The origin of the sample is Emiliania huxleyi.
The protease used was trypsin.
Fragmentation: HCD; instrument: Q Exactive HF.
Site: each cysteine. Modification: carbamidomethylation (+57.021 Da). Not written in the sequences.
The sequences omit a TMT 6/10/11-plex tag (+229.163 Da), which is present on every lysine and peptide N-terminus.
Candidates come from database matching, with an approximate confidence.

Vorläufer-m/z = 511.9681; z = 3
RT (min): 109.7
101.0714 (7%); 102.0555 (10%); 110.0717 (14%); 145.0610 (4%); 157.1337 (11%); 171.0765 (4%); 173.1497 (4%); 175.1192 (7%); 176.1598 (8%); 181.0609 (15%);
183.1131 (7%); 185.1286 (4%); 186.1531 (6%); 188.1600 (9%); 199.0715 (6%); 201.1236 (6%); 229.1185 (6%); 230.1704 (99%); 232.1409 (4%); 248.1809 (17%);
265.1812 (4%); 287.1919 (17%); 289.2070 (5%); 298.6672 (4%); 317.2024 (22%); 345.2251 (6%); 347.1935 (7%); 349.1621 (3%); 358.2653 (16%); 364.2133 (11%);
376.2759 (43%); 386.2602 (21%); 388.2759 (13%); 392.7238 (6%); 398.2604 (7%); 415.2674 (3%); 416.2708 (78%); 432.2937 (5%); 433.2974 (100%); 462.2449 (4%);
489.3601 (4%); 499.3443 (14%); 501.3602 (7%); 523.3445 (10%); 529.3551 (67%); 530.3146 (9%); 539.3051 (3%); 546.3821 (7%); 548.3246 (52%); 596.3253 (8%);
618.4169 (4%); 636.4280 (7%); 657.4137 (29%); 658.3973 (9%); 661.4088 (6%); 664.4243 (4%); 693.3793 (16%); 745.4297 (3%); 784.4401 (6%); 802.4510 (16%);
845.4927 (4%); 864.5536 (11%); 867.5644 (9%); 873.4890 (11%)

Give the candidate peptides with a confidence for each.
{"SVIESGALDGK": "confident, 99%"}

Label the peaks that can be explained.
{"y2": 433.2974, "cleaved tag": 230.1704, "b2": 416.2708, "b3": 529.3551, "y3": 548.3246, "y1": 376.2759, "b1": 317.2024, "b6": 802.4510, "y1-H2O": 358.2653, "a2": 388.2759, "b7": 873.4890, "int(AL-CO)": 157.1337, "imm E": 102.0555, "b4": 658.3973, "y3-H2O": 530.3146, "a3": 501.3602, "b2-H2O": 398.2604, "int(LD)": 229.1185, "y4": 661.4088, "b6-H2O": 784.4401, "int(LD-CO)": 201.1236, "a1": 289.2070, "int(SG)": 145.0610, "a7": 845.4927, "int(AL)": 185.1286, "b5": 745.4297}

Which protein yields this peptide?
Oxidoreductase FAD/NAD(P)-binding domain-containing protein (EHUX00137_LOCUS13455, A0A7S3S445), residues 176 to 186; number of other genes with the same peptide: 1.